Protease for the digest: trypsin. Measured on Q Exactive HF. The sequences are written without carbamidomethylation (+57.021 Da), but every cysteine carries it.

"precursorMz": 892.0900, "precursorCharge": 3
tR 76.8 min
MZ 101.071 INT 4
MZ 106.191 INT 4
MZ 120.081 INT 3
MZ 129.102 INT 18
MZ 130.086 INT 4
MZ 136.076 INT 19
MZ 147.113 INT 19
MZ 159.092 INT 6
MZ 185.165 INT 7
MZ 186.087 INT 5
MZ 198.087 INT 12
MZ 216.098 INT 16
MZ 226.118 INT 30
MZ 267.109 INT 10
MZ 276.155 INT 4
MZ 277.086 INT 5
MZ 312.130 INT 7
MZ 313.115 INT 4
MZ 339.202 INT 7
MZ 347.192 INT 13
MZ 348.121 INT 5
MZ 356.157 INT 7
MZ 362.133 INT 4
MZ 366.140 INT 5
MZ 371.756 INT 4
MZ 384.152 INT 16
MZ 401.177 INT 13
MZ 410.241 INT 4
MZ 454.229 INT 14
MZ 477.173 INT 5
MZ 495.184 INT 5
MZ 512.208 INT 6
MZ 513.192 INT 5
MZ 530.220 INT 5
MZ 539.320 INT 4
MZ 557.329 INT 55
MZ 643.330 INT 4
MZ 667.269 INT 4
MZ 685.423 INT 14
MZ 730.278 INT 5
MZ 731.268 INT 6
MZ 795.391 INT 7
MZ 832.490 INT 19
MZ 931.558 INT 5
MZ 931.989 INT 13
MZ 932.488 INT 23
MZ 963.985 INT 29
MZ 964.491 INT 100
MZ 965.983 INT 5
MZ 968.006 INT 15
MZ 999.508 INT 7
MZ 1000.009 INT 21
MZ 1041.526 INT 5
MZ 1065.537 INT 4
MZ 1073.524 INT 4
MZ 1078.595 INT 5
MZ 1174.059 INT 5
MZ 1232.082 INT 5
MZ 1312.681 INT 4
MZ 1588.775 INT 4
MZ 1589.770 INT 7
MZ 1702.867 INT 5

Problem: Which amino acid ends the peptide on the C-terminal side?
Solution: That is lysine (K).

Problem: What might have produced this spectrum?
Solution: GGTNAEM[+15.9949]APQIDYTMM[+15.9949]VFKPIAEK [good, 95%] or GGTNAEM[+15.9949]APQIDYTM[+15.9949]MVFKPIAEK [speculative, 5%]
Localization is not certain.

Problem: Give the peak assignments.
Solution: 101.071 = imm Q | 120.081 = imm F | 129.102 = y1-H2O | 130.086 = y1-NH3 | 136.076 = imm Y | 147.113 = y1 | 186.087 = internal NA | 198.087 = b3-H2O | 216.098 = b3 | 226.118 = internal PQ | 276.155 = y2 | 277.086 = internal EM[+15.9949] | 312.130 = b4-H2O | 313.115 = b4-NH3 | 339.202 = internal PQI | 347.192 = y3 | 348.121 = internal AEM[+15.9949] | 384.152 = b5-NH3 | 401.177 = b5 | 410.241 = internal APQI | 454.229 = internal PQID | 512.208 = b6-H2O | 513.192 = b6-NH3 | 530.220 = b6 | 539.320 = y5-H2O | 557.329 = y5 | 685.423 = y6 | 730.278 = b8-H2O | 731.268 = b8-NH3 | 832.490 = y7 | 931.558 = y8 | 931.989 = y16-CH4SO++ | 932.488 = y16-CH4SO++ iso1 | 963.985 = y16++ | 999.508 = y17++ | 1078.595 = y9 | 1588.775 = y13 | 1589.770 = y13 iso1

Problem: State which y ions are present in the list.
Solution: y1, y2, y3, y5, y6, y7, y8, y9, y13, y16 and y17.

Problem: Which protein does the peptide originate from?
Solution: RNA 3'-terminal phosphate cyclase (RtcA, Q9D7H3), residues 123 to 146.